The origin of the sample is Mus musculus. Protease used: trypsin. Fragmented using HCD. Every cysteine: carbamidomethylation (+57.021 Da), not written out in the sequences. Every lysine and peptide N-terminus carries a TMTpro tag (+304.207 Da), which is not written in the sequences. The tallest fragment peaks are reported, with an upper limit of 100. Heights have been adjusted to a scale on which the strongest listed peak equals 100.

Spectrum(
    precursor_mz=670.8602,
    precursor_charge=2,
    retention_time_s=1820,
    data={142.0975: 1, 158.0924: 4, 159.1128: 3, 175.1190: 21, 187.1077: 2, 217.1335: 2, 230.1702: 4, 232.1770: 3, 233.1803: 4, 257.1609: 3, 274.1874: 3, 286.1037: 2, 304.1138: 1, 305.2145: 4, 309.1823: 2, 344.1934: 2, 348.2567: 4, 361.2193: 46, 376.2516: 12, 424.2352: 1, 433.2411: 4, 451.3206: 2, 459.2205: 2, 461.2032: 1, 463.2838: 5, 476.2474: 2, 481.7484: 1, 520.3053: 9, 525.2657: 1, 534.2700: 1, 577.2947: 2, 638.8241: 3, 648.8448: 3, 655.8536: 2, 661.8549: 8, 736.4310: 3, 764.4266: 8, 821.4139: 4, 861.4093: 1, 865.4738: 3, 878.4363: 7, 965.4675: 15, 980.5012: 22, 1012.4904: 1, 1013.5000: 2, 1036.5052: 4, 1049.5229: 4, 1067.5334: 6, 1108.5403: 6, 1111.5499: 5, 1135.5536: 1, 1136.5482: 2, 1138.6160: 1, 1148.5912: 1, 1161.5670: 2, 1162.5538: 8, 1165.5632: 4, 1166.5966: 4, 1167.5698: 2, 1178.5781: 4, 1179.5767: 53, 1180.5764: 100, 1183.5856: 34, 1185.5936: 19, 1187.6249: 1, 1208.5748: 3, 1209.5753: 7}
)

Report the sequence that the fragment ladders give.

The precursor ion (m/z 670.8602, charge 2+) has a neutral mass of 1339.706 Da.

Reading from the C-terminal end, the y series starts at water plus a proton (19.018):
y1 175.1190: +156.1012 = R
y2 274.1874: +99.0684 = V
y3 361.2193: +87.0319 = S
y4 476.2474: +115.0281 = D
y5 577.2947: +101.0473 = T
y7 821.4139: +244.1192 = a gap that may be F + P, or L/I + M (this step gives no order)
y8 878.4363: +57.0224 = G
y9 965.4675: +87.0312 = S
Interval from the last y ion to the full peptide (MH+): 375.25 = A with the terminal +304.21

Reading from the N-terminal end, the b series starts at a proton (1.007):
b1 376.2516: +375.2443 = A with the terminal +304.21
b2 463.2838: +87.0322 = S
b3 520.3053: +57.0215 = G
b5 764.4266: +244.1213 = a gap that may be F + P, or L/I + M (this step gives no order)
b6 865.4738: +101.0472 = T
b7 980.5012: +115.0274 = D
b8 1067.5334: +87.0322 = S
b9 1166.5966: +99.0632 = V
Last b -> MH+ - H2O (whole peptide): 156.11 = R

These steps get as far as ASG<gap 244.1213>TDSVR, leaving the gaps open.

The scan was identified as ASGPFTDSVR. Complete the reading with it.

PF weighs 244.121, for the gap of 244.1213.
Calculated mass 1339.706 Da; observed 1339.706 Da.

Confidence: 99%
Peak annotations: 361.2193 y3 | 980.5012 b7 | 175.1190 y1 | 965.4675 y9 | 376.2516 b1 | 520.3053 b3 | 764.4266 b5 | 661.8549 precursor-18(2+) | 878.4363 y8 | 1067.5334 b8 | 463.2838 b2 | 305.2145 intact tag | 158.0924 y1-17 | 821.4139 y7 | 1166.5966 b9 | 1049.5229 b8-18 | 348.2567 a1 | 865.4738 b6 | 274.1874 y2 | 736.4310 a5 | 257.1609 y2-17 | 476.2474 y4 | 344.1934 y3-17 | 459.2205 y4-17 | 577.2947 y5 | 286.1037 internal TDS-18 | 1148.5912 b9-18 | 461.2032 internal PFTD | 861.4093 y8-17 | 304.1138 internal TDS